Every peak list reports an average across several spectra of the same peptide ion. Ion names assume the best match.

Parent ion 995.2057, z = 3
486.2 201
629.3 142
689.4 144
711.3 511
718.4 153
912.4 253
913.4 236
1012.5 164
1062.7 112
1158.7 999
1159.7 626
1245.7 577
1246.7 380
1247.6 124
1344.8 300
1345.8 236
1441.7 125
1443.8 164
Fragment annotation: 1158.7 is y10, 1245.7 is y11 +S, 1344.8 is y12 +V, 1443.8 is y13 +V, 629.3 is b6, 912.4 is b9 +VPS, 1441.7 is b14, 711.3 is b7-NH3, 1159.7 is y10 13C, 1246.7 is y11 13C, 1345.8 is y12 13C
Match: TLNEGNVPSSDVVEVVVSPPYVFLPVVK (confidence 0.90)
Molecular formula: C138H219N31O42; Share of listed intensity explained: 79%

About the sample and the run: The material is from Zea mays. Fragmentation type: HCD. Fragment masses are of low resolution, good to about 0.5 m/z.